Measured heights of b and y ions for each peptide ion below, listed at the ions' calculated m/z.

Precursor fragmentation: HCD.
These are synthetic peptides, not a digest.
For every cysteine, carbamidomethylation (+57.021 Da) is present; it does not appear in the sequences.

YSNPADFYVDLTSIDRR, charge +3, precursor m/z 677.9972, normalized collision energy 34
<peaks>
166.1137 (7) = y2(2+)
175.1190 (20) = y1
251.1026 (14) = b2
323.6852 (2) = y5(2+)
331.2201 (35) = y2
365.1456 (4) = b3
374.2090 (1) = y6(2+)
430.7511 (22) = y7(2+)
446.2470 (2) = y3
488.2645 (5) = y8(2+)
537.7988 (11) = y9(2+)
619.3304 (18) = y10(2+)
646.3631 (3) = y5
692.8646 (56) = y11(2+)
747.4108 (3) = y6
750.3781 (32) = y12(2+)
785.8966 (30) = y13(2+)
834.4230 (100) = y14(2+)
860.4948 (11) = y7
891.4445 (22) = y15(2+)
934.9605 (19) = y16(2+)
975.5218 (2) = y8
1074.5902 (2) = y9
</peaks>

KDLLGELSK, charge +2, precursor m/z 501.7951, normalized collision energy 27
<peaks>
147.1128 (18) = y1
234.1448 (24) = y2
244.1292 (17) = b2
328.6843 (1) = b6(2+)
347.2289 (16) = y3
357.2133 (13) = b3
380.2342 (1) = y7(2+)
428.7424 (2) = b8(2+)
470.2973 (11) = b4
476.2715 (4) = y4
527.3188 (2) = b5
533.2930 (48) = y5
646.3770 (35) = y6
656.3614 (12) = b6
759.4611 (46) = y7
769.4454 (12) = b7
856.4775 (15) = b8
874.4880 (100) = y8
</peaks>

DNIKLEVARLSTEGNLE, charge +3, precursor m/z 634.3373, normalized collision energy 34
<peaks>
148.0604 (100) = y1
230.0771 (69) = b2
261.1445 (38) = y2
343.1612 (20) = b3
375.1874 (1) = y3
471.2562 (4) = b4
520.2984 (7) = b9(2+)
576.8404 (5) = b10(2+)
584.3402 (11) = b5
620.3564 (9) = b11(2+)
670.8802 (8) = b12(2+)
713.3828 (9) = b6
735.4016 (19) = b13(2+)
763.9123 (24) = b14(2+)
820.9338 (65) = b15(2+)
877.4758 (6) = b16(2+)
883.4883 (1) = b8
1039.5895 (1) = b9
1152.6736 (2) = b10
1239.7056 (1) = b11
</peaks>

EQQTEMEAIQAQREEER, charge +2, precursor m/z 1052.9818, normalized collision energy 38
<peaks>
175.1190 (80) = y1
258.1085 (32) = b2
304.1616 (100) = y2
386.1670 (11) = b3
433.2041 (28) = y3
487.2147 (9) = b4
562.2467 (26) = y4
579.7968 (5) = y9(2+)
615.3153 (67) = y10(2+)
616.2573 (10) = b5
745.3568 (51) = y12(2+)
809.8781 (10) = y13(2+)
860.4020 (7) = y14(2+)
901.4047 (9) = b15(2+)
988.4605 (41) = y16(2+)
1158.5862 (7) = y9
</peaks>

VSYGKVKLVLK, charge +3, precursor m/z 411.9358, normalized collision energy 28
<peaks>
147.1128 (11) = y1
187.1077 (8) = b2
236.6783 (1) = y4(2+)
260.1969 (9) = y2
300.7258 (1) = y5(2+)
359.2653 (3) = y3
414.3075 (4) = y7(2+)
438.2711 (1) = b8(2+)
442.8182 (20) = y8(2+)
472.3493 (4) = y4
524.3499 (40) = y9(2+)
535.2875 (3) = b5
567.8659 (100) = y10(2+)
600.4443 (6) = y5
634.3559 (1) = b6
699.5127 (10) = y6
762.4509 (1) = b7
827.6077 (2) = y7
875.5349 (5) = b8
884.6292 (11) = y8
</peaks>